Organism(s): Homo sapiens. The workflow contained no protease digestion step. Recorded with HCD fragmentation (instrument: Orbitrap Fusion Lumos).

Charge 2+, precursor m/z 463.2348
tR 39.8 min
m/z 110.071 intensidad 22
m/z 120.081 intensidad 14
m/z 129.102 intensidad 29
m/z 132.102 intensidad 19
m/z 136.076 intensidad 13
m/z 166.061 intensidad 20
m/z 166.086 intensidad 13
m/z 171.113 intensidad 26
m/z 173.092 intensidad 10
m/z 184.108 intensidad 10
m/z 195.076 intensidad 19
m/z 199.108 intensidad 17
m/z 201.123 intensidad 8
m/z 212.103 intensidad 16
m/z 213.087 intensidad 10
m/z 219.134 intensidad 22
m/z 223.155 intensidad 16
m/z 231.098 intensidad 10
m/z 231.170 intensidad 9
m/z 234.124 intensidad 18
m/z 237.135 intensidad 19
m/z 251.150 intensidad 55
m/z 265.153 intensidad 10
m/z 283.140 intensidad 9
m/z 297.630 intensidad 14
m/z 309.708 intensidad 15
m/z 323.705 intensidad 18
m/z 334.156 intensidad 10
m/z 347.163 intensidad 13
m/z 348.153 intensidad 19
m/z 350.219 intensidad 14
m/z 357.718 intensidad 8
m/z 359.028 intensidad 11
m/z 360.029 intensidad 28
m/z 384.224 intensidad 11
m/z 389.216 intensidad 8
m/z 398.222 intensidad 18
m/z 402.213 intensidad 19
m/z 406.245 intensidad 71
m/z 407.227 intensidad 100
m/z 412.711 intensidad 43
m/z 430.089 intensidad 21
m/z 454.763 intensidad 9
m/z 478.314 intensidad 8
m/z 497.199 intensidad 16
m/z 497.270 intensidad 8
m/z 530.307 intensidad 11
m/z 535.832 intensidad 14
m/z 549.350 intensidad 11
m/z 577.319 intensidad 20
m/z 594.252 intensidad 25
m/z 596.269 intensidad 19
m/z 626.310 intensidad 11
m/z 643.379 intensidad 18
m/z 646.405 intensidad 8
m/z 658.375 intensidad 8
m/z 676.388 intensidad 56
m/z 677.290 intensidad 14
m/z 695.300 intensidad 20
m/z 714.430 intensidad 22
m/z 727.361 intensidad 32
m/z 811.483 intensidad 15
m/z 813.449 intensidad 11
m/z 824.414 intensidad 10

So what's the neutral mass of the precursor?
Using (m/z − 1.00728) × 2, the mass is 924.455 Da.

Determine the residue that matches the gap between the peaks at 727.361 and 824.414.
Spacing 97.053 -> proline (P), residue mass 97.053.

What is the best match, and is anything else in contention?
TPTEEHVL
Certainty: very strong

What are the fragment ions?
y1: 132.102
y2: 231.170
y4: 497.270
y5: 626.310
y6: 727.361
y7: 824.414
y7²⁺: 412.711
b2: 199.108
b6: 695.300
b6²⁺: 348.153
y3-H2O: 350.219
b6-H2O: 677.290
a2: 171.113
internal-TEEH: 497.199
internal-PTEEH: 594.252
imm H: 110.071
Likely also present: NPAIKHVF, 2+, precursor 463.27. Ions: y1 166.086, b2 212.103, y2 265.153, b3 283.140, y3 402.213, y4 530.307, y6 714.430, y7 811.483